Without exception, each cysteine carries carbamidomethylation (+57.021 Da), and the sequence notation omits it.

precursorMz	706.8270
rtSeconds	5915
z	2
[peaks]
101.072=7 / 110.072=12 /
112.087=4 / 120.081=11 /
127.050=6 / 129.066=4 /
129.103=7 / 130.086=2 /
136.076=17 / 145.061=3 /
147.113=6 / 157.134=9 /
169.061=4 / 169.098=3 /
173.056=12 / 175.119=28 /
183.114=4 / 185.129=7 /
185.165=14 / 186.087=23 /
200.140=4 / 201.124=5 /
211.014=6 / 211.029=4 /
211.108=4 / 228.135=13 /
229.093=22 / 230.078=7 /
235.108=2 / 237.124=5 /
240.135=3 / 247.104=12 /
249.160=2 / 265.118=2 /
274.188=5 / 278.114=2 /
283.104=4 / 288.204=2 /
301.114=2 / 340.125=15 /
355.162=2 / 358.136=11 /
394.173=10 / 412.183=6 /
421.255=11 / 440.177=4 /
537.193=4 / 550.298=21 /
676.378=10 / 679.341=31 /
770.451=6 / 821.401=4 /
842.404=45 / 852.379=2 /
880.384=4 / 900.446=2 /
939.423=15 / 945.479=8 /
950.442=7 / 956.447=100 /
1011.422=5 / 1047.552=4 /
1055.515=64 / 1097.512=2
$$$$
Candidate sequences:
  GDGQVNYEEFVR: secure, 99%
Modified residues: none
Molecular formula: C61H89N17O22
Calculated mass: 1411.6368 Da
Precursor mass error: +1.9 ppm
Bond coverage: 10 of 11
Protein match: Calmodulin-like protein 3 (CALML3, P27482)
Protein positions: 133-144
Protein's organism: Homo sapiens
Residues the ladder does not order: G1-D2
Identified fragments: 101.072 Imm-Q | 112.087 Imm-R-NH3 | 120.081 Imm-F | 136.076 Imm-Y | 145.061 a2 | 173.056 b2 | 175.119 y1 | 186.087 GQ internal | 200.140 QV-CO internal | 228.135 QV internal | 230.078 b3 | 274.188 y2 | 278.114 NY internal | 301.114 DGQ internal | 340.125 b4-H2O | 358.136 b4 | 421.255 y3 | 440.177 b5-NH3 | 550.298 y4 | 679.341 y5 | 842.404 y6 | 939.423 y7-NH3 | 956.447 y7 | 1055.515 y8

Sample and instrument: Material from Homo sapiens was analysed. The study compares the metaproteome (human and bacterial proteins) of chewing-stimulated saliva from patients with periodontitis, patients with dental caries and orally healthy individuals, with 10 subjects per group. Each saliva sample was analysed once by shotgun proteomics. Recorded for this sample: material: stimulated saliva; extract: LysC and trypsin digest; method: nano-LC C18 reversed phase, Q Exactive HF, top12 DDA HCD. Ions fragmented via HCD.